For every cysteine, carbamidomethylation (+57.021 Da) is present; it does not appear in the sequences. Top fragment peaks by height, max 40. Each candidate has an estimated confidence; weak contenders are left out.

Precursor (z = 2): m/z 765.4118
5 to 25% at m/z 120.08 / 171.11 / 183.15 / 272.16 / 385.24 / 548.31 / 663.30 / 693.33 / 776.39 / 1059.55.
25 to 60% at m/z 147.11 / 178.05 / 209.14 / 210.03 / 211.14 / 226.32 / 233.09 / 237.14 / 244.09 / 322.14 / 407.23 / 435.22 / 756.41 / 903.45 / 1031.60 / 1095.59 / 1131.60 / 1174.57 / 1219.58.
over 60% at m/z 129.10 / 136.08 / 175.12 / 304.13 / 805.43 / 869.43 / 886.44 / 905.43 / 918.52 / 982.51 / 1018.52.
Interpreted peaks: y1 +R = 175.12, y8 = 869.43, y9 +L = 982.51, y10 +I = 1095.59, b3 +YSA = 322.14, b4 +L = 435.22, b5 +I = 548.31, y8-CH4SO = 805.43, y9-CH4SO = 918.52, y10-CH4SO = 1031.60, b2-H2O = 233.09, b3-H2O = 304.13, a4 = 407.23, precursor-H2O++ = 756.41, internal SAL = 272.16, internal SALI = 385.24, Imm-Y = 136.08
Putative peptide: YSALILGM(ox)AYGAKR, probability 90%
Modified residues: oxidation on M8
Formula: C69H112N18O19S
Precursor error: +1.2 ppm
Explained intensity: 50%
Organism: Rattus norvegicus
Observed mass: 1528.809 Da
Stretches of unproven order: Y1-A3, G7-K13

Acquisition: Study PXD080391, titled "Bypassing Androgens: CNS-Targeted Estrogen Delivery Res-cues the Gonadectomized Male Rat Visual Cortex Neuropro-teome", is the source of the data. The sample derives from Rattus norvegicus. Sample details: strain: Brown Norway; material: visual cortex. Digest: trypsin. Data acquired on Orbitrap Exploris 480.